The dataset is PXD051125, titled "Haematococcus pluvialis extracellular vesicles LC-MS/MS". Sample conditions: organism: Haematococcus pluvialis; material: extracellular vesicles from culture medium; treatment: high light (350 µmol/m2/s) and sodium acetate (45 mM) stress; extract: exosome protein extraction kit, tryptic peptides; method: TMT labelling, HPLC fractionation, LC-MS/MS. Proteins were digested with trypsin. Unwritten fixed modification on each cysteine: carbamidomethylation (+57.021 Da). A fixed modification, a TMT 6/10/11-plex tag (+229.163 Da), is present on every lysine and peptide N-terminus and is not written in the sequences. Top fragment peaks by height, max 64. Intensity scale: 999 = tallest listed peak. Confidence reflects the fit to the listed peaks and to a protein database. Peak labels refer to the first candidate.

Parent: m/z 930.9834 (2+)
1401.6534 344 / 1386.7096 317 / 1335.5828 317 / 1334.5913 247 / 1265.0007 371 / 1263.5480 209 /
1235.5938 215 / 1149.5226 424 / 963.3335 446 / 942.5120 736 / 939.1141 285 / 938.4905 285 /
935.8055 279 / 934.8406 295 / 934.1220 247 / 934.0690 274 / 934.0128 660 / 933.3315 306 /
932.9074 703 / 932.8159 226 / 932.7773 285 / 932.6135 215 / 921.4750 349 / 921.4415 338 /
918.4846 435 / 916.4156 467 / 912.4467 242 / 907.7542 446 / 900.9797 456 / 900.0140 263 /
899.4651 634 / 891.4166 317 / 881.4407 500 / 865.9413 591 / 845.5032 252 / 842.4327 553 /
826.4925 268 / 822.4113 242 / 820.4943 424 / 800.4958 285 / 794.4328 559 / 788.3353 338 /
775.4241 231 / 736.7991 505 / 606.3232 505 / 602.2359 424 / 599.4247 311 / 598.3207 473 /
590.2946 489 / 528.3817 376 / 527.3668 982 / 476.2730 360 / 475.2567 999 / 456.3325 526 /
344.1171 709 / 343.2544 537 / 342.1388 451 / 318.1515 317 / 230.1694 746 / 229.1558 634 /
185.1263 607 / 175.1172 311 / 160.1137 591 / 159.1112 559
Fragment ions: 175.1172 is y(1)+ +R; 475.2567 is y(4)+ +NSV; 590.2946 is y(5)+ +D; 1149.5226 is y(12)+; 1263.5480 is y(14)+ +GG; 1334.5913 is y(15)+ +A; 343.2544 is b(1)+ +L; 456.3325 is b(2)+ +L; 527.3668 is b(3)+ +A; 826.4925 is b(8)+; 1386.7096 is b(14)+; 230.1694 is tag ion
Likeliest peptide: LLAAGGGGDVSGSDNSVR
Match confidence: 0.99
PTMs: only the fixed ones; Theoretical neutral mass: 1859.9540 Da; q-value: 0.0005; Protein: Uncharacterized protein (HaLaN_11948, A0A699Z990); Residues: 228-245; Stretches of unproven order: D9-S13, N15-V17